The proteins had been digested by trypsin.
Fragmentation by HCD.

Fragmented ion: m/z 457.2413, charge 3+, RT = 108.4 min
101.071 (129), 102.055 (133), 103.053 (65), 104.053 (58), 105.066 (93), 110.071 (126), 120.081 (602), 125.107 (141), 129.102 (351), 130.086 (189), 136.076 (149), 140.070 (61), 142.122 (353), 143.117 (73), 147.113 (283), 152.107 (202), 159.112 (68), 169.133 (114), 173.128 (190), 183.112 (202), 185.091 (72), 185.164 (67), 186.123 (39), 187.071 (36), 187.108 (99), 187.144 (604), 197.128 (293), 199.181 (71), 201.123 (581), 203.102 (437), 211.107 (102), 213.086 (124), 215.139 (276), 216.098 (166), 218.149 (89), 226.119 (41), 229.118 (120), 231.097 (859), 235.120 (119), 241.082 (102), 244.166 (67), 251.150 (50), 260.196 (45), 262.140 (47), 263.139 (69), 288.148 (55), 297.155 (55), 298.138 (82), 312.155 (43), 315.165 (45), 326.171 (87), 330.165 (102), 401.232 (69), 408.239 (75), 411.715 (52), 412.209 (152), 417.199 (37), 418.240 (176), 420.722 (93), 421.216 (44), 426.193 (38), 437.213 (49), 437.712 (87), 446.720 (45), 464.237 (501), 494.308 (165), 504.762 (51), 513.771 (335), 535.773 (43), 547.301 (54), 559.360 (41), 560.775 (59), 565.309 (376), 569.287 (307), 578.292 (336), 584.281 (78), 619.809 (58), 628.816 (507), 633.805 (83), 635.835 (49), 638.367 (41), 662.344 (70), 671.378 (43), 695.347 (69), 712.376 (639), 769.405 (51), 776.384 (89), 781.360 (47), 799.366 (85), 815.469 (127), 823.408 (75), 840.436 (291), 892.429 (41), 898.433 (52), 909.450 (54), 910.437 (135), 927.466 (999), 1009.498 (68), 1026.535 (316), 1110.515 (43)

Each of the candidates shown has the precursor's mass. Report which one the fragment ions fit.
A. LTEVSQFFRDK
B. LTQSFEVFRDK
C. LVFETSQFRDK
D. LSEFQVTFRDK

Answer: A, LTEVSQFFRDK.

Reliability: firm
Matched peaks: 147.113 [y1]; 262.140 [y2]; 418.240 [y3]; 565.309 [y4]; 712.376 [y5]; 840.436 [y6]; 420.722 [y6^2]; 927.466 [y7]; 464.237 [y7^2]; 1026.535 [y8]; 513.771 [y8^2]; 578.292 [y9^2]; 628.816 [y10^2]; 215.139 [b2]; 129.102 [y1-H2O]; 130.086 [y1-NH3]; 547.301 [y4-H2O]; 695.347 [y5-NH3]; 823.408 [y6-NH3]; 411.715 [y6-H2O^2]; 412.209 [y6-NH3^2]; 909.450 [y7-H2O]; 910.437 [y7-NH3]; 504.762 [y8-H2O^2]; 569.287 [y9-H2O^2]; 619.809 [y10-H2O^2]; 197.128 [b2-H2O]; 326.171 [b3-H2O]; 187.144 [a2]; 159.112 [internal VS-CO]; 187.108 [internal VS]; 201.123 [internal EV-CO]; 203.102 [internal TE-CO]; 211.107 [internal EV-H2O]; 213.086 [internal TE-H2O]; 216.098 [internal SQ]; 229.118 [internal EV]; 231.097 [internal TE]; 297.155 [internal VSQ-H2O]; 312.155 [internal TEV-H2O]; 315.165 [internal VSQ]; 330.165 [internal TEV]; 417.199 [internal TEVS]; 101.071 [immonium Q]; 102.055 [immonium E]; 120.081 [immonium F]